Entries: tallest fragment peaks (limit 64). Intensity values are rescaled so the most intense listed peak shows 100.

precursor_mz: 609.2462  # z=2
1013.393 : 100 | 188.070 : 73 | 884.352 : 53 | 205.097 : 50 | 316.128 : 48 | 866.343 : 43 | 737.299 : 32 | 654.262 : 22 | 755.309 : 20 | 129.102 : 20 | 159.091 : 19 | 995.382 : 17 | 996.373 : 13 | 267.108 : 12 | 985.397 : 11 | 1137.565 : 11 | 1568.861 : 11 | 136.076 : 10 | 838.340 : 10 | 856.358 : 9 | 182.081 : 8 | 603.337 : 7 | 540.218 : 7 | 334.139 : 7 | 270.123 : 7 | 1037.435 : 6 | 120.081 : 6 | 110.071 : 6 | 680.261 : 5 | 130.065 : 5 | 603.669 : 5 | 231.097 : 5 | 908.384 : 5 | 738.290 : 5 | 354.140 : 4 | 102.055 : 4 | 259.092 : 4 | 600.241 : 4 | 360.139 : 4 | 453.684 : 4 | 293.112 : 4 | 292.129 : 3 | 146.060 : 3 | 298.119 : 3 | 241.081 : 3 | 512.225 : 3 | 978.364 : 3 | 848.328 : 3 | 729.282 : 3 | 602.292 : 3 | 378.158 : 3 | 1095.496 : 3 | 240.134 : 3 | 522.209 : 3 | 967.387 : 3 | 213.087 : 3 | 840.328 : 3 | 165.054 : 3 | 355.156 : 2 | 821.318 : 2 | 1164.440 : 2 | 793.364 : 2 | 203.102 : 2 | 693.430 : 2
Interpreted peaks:
* 1013.393 = b8+
* 884.352 = b7+
* 205.097 = y1+
* 316.128 = y2-H2O+
* 866.343 = b7-H2O+
* 737.299 = b6-H2O+
* 654.262 = b5+
* 755.309 = b6+
* 159.091 = Imm-W
* 995.382 = b8-H2O+
* 996.373 = b8-NH3+
* 267.108 = b2+
* 985.397 = a8+
* 856.358 = a7+
* 540.218 = b4+
* 334.139 = y2+
* 110.071 = Imm-H
* 231.097 = internal-TE
* 738.290 = b6-NH3+
* 354.140 = b3+
* 102.055 = Imm-E
* 259.092 = internal-EE
* 600.241 = precursor-H2O++
* 360.139 = internal-TEE
* 241.081 = internal-EE-H2O
* 512.225 = a4+
* 378.158 = b6++
* 522.209 = b4-H2O+
* 213.087 = internal-TE-H2O
* 203.102 = internal-TE-CO
Sequences that fit:
1. HESWNTEEW (confidence 0.99)
PTMs: none | Elemental formula: C54H68N14O19 | Monoisotopic mass: 1216.4785 Da | Precursor mass error: -0.5 ppm | Share of listed intensity explained: 68% | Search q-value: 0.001 | Taxon: Homo sapiens | Precursor neutral mass: 1216.478 Da

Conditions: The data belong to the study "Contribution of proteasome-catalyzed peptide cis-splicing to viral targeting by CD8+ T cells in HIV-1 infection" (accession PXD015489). The sample was prepared from Homo sapiens. Recorded for this sample: strain: C8166; material: T cell line cells; treatment: uninfected; extract: HLA class I-bound peptides (W6/32 immunoprecipitation). Digestion enzyme: none used. MS used: Orbitrap Fusion Lumos.